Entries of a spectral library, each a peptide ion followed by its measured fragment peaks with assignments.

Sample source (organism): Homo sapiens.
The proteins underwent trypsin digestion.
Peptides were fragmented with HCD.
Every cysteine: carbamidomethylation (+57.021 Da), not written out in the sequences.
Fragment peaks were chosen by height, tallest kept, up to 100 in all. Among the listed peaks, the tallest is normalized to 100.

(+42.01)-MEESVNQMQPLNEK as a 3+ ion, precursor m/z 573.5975
<pre>
101.072 17 "imm Q"
102.056 34 "imm E"
104.054 45 "imm M"
110.072 6
120.081 33
129.103 19 "y1-H2O"
130.050 3
130.087 15 "y1-NH3"
131.118 8
136.076 29
141.102 6
143.118 7
146.064 47 "a1"
147.113 29 "y1"
157.134 3
159.077 11
159.113 12 "int SV-CO"
171.113 5
173.129 5
174.059 40 "b1"
181.134 10
185.129 4
187.072 6
187.108 8 "int SV"
187.144 5
191.118 7
197.129 6
199.072 5
199.181 7
201.124 11
207.113 9
209.129 5
213.088 5
215.139 7
219.113 7
225.124 5
226.082 6 "int NE-H2O"
229.119 3
231.097 5 "int EE-CO"
235.108 7
240.135 4
241.082 12 "int EE-H2O"
242.151 8
243.109 14 "int NQ"
243.134 4
244.094 8 "int NE"
258.145 9 "y2-H2O"
259.093 18 "int EE"
260.107 9 "int QM"
276.156 5 "y2"
294.182 5
300.672 8 "y5^2"
303.101 12 "b2"
310.104 6
316.114 3
325.188 10 "int PLN"
328.114 12
355.694 4 "y6-H2O^2"
381.177 5
390.200 18 "y3"
399.188 5
409.173 7
427.188 9
432.144 4 "b3"
454.231 9 "int PLNE"
470.271 6
478.867 5
501.166 7 "b4-H2O"
503.279 6 "y4"
534.273 10
555.890 4
582.323 6 "y5-H2O"
600.255 6
600.337 100 "y5"
602.300 5
602.967 5
633.330 7
639.318 9
669.288 9
685.320 9
687.293 6
688.846 6
689.359 4
710.385 10 "y6-H2O"
711.370 25 "y6-NH3"
712.394 13
728.396 12 "y6"
743.389 5
745.402 10
751.323 5
755.402 7
777.908 5
809.910 7
859.436 13 "y7"
864.418 3
876.437 3
893.437 8
970.484 9
1101.549 8
1102.531 6
</pre>
How sure: 99%

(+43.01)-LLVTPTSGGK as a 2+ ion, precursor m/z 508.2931
<pre>
110.072 6
120.081 11
128.107 1
129.102 81 "a1"
130.065 1
130.086 4 "y1-NH3"
131.118 1
136.076 8
141.102 3
143.118 40
147.113 9 "y1"
157.097 100 "b1"
159.091 1
169.097 3
171.112 5 "int TP-CO"
173.128 5 "int VT-CO"
175.119 5
180.102 1
183.113 1 "int VT-H2O"
185.165 9 "int LV-CO"
186.124 3 "y2-H2O"
197.128 1
197.165 4
199.108 7 "int TP"
199.181 21
201.123 39 "int VT"
204.135 6 "y2"
211.143 1
212.140 1
213.160 7 "int LV"
223.226 2
225.160 2
227.175 15
229.118 7
230.149 5
238.118 1
242.153 2
242.186 19 "a2"
252.169 1 "b2-H2O"
261.124 2
261.155 13 "y3"
268.129 4 "int PTS-H2O"
270.181 54 "b2"
273.648 6 "y6^2"
280.166 1
286.141 1 "int PTS"
288.202 1
294.148 10
314.207 5 "int LVT"
315.167 1 "y7-H2O^2"
316.165 3
328.187 1
330.177 3 "y4-H2O"
342.204 3
343.163 2 "int PTSG"
343.235 3
348.188 24 "y4"
364.701 3 "y8-H2O^2"
369.175 1
369.251 6 "b3"
380.144 3
399.224 2 "int VTPT"
407.234 5
418.192 4
426.201 1
431.223 4 "y5-H2O"
449.236 10 "y5"
455.283 1
459.221 3
468.245 1
506.297 1
510.272 1
519.247 1
520.314 3
528.278 9 "y6-H2O"
546.288 83 "y6"
547.204 1
548.288 1
570.300 2
585.299 1
603.307 9
619.383 1
629.324 7 "y7-H2O"
647.336 60 "y7"
657.317 3
666.418 1
673.397 1
684.429 7
685.334 1
703.395 4
722.380 5
728.393 5 "y8-H2O"
746.404 40 "y8"
748.425 7
772.469 2
783.506 4
786.369 4
841.478 1 "y9-H2O"
847.490 2
859.487 13 "y9"
</pre>
How sure: 99%

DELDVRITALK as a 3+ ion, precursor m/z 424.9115
<pre>
102.056 17 "imm E"
110.072 5
119.050 12
120.073 2
120.081 22
129.103 41 "y1-H2O"
130.050 2
130.066 1
130.087 40 "y1-NH3"
133.061 5
136.040 2
136.076 11
143.117 1
147.113 62 "y1"
154.050 6
157.061 3
172.061 6
173.092 2 "int TA"
181.061 38
182.045 3
183.113 2
185.057 2
187.109 2 "int DV-CO"
187.145 2 "int IT-CO"
191.103 6
197.129 6 "int IT-H2O"
199.072 23
200.056 5
201.124 2 "int LD-CO"
214.107 3
215.103 1 "int DV"
215.139 2 "int IT"
217.083 83 "a2"
226.121 2
227.103 2
229.118 5 "int LD"
235.075 5
235.109 3
242.187 2 "y2-H2O"
244.051 5
245.049 7
245.077 37 "b2"
247.047 2
253.118 1
256.177 2 "int VR"
260.198 14 "y2"
264.141 1
265.119 1
272.135 2
277.119 2
289.049 2
294.181 2
295.128 2
307.062 6
311.140 2
312.156 2
331.236 9 "y3"
333.129 9
342.038 4
344.039 2
351.139 6
351.237 8 "y6^2"
365.094 2
371.204 2 "int DVR"
382.952 2
383.693 2
385.222 2
392.259 2 "y7-NH3^2"
398.137 8
400.773 100 "y7^2"
401.223 2
407.147 2
432.281 5 "y4"
442.240 5
449.772 2 "y8-NH3^2"
458.286 55 "y8^2"
505.817 2
513.351 3
514.829 57 "y9^2"
541.347 12
570.342 5 "y10-H2O^2"
571.284 4
573.360 2
579.349 3 "y10^2"
608.307 2
626.341 2
626.436 10
628.380 2
654.431 20
656.370 9
659.333 1
672.444 2
698.429 2
700.326 2
741.457 6
769.462 31
854.547 7
882.545 18
898.520 2
915.576 2
</pre>
How sure: 99%